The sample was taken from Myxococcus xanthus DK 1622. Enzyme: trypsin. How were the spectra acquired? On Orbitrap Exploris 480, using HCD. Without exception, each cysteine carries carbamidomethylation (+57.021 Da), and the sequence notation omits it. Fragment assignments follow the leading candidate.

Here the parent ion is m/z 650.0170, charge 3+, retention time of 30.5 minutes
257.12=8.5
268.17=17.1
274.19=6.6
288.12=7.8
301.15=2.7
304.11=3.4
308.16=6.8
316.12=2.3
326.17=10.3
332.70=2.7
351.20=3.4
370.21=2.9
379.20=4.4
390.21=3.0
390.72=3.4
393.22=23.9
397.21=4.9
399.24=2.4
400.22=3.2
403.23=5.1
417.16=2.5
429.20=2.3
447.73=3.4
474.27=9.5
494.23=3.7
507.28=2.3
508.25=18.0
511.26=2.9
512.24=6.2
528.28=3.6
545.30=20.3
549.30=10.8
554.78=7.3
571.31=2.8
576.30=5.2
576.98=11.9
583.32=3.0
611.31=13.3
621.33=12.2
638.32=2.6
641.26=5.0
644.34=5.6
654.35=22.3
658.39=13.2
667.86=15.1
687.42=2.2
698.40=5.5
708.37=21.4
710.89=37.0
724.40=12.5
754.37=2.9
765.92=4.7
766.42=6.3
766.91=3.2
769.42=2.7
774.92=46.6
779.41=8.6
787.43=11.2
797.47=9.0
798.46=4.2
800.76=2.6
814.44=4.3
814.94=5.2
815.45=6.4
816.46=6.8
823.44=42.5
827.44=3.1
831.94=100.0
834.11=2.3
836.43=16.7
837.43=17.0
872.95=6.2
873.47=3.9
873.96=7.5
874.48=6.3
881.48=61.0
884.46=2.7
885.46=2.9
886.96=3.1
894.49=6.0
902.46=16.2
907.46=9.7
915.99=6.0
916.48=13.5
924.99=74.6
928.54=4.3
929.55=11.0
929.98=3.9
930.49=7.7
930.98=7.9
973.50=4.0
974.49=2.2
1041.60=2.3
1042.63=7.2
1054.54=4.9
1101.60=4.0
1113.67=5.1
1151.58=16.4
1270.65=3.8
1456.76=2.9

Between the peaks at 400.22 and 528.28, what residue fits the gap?
That is a gap of 128.06, so it matches glutamine (Q) (residue mass 128.06).

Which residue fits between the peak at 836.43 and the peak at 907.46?
The separation is 71.03, consistent with alanine (A) at residue mass 71.04.

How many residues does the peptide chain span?
The peptide is 18 residues long.

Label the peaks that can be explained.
[(393.22, "y3 +AFR"), (508.25, "y4 +D"), (621.33, "y5 +L"), (708.37, "y6 +S"), (779.41, "y7 +A"), (836.43, "y8 +G"), (907.46, "y9 +A"), (1054.54, "y10 +F"), (1151.58, "y11 +P"), (576.30, "y11 2+"), (654.35, "y12 2+ +R"), (710.89, "y13 2+ +L"), (774.92, "y14 2+ +Q"), (831.94, "y15 2+ +N"), (881.48, "y16 2+ +V"), (924.99, "y17 2+ +S"), (400.22, "b4"), (528.28, "b5 +Q"), (797.47, "b7 +LR"), (399.24, "b7 2+"), (765.92, "y14-H2O 2+"), (872.95, "y16-NH3 2+"), (915.99, "y17-H2O 2+"), (916.48, "y17-NH3 2+"), (268.17, "b3-H2O"), (390.72, "b7-NH3 2+"), (644.34, "p-NH3 3+"), (301.15, "int SVN"), (766.42, "y14-H2O 2+ isotope"), (837.43, "y8 isotope")]

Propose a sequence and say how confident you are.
{"VSVNQLRPFAGASLDAFR": 0.99}

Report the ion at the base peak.
m/z 831.94 is due to y15 2+, that is, the last 15 residues (NQLRPFAGASLDAFR), charge 2+.

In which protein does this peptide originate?
FHA domain protein (MXAN_3988, Q1D5A5), residues 6 to 23.